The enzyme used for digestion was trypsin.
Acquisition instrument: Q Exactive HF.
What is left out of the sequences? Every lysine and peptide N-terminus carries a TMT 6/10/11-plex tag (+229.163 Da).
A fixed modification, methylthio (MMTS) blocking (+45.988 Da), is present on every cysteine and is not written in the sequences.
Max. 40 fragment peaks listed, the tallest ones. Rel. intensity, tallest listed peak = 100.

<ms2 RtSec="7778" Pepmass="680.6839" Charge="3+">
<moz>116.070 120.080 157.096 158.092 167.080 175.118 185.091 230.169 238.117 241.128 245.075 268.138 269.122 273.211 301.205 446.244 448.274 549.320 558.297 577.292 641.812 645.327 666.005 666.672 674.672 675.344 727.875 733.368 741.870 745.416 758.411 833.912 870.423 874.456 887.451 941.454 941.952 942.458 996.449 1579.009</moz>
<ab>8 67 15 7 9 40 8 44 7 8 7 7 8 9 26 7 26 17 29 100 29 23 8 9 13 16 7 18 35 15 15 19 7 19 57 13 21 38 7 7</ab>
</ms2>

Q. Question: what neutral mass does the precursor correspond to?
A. 2039.030 Da, from (m/z − 1.00728) × 3.

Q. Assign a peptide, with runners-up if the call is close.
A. AFTGREFDELSPSAQR - fairly high

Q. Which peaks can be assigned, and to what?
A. 120.08 -> immonium F, 157.10 -> SP-CO internal, 158.09 -> y1-NH3, 167.08 -> SP-H2O internal, 175.12 -> y1, 185.09 -> SP internal, 230.17 -> cleaved tag, 245.08 -> DE internal, 273.21 -> a1, 301.21 -> b1, 446.24 -> b6^2, 448.27 -> b2, 549.32 -> b3, 558.30 -> y5, 577.29 -> b8^2, 641.81 -> b9^2, 645.33 -> y6, 674.67 -> prec-H2O^3, 741.87 -> b11^2, 745.42 -> b5-NH3, 758.41 -> y7, 833.91 -> b13^2, 870.42 -> y15^2, 874.46 -> b6-NH3, 887.45 -> y8